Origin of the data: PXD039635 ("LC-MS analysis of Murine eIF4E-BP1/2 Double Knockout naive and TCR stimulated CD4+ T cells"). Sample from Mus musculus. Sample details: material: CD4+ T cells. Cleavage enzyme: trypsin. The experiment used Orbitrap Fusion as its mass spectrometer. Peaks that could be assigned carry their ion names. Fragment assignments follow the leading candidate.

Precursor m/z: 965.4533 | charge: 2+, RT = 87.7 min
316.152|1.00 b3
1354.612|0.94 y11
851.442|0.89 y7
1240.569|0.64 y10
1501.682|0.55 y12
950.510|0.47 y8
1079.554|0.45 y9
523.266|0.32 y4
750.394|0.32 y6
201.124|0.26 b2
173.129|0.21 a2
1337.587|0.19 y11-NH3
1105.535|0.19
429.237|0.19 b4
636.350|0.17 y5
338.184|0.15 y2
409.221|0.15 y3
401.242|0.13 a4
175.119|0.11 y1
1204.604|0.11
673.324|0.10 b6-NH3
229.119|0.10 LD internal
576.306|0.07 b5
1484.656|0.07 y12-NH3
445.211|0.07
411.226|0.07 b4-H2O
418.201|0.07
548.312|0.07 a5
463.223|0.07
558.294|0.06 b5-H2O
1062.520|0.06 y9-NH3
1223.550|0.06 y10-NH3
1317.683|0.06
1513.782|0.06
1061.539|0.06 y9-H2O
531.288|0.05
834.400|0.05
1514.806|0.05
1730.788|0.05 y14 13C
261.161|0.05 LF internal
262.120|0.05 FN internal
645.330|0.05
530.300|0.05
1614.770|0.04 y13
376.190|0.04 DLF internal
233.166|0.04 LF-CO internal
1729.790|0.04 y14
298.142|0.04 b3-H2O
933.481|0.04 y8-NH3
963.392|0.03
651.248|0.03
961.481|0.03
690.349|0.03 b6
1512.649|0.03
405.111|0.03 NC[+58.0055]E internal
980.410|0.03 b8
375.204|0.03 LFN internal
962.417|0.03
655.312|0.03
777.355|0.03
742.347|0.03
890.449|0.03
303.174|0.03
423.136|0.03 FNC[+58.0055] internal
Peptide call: SLDLFNC[+58.0055]EVTNLNAYR
Confidence: 99%
PTMs: carboxymethylation on C7
Elemental formula: C83H128N22O29S
Calculated monoisotopic mass: 1928.8938 Da
Precursor mass error: -0.9 ppm
Source protein: Acidic leucine-rich nuclear phosphoprotein 32 family member A (Anp32a, O35381)
Location: 117-132
Protein's organism: Mus musculus